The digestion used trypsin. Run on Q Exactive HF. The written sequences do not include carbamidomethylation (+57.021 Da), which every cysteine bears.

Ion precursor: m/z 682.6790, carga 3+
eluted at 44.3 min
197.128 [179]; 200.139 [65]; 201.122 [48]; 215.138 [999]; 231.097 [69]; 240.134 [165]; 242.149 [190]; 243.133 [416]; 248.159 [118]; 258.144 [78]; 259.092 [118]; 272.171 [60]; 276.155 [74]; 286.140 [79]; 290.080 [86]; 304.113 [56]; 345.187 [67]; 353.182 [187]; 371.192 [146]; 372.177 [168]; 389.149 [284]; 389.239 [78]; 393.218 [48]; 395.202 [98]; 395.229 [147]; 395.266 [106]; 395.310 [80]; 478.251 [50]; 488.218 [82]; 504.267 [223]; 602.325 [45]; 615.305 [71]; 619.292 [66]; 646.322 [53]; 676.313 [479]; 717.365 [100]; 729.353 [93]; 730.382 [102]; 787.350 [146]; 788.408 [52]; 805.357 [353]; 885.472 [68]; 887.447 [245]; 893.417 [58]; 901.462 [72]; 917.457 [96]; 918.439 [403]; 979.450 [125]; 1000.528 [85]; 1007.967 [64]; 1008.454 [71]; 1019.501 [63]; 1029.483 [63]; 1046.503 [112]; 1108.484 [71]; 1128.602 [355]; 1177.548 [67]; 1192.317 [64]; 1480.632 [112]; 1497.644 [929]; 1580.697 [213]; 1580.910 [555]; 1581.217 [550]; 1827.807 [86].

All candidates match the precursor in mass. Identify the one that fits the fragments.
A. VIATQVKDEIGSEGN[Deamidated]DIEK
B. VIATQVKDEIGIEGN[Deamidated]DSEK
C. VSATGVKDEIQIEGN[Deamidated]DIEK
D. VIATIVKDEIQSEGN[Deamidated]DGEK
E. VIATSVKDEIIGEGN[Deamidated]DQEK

C.

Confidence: very strong, 99%
Fragment matches:
m/z 240.13: b3-H2O
m/z 258.14: b3
m/z 276.16: y2
m/z 371.19: b8-NH3 2+
m/z 389.24: y3
m/z 504.27: y4
m/z 619.29: y5
m/z 676.31: y6
m/z 787.35: y7-H2O
m/z 805.36: y7
m/z 887.45: b9
m/z 918.44: y8
m/z 1000.53: b10
m/z 1046.50: y9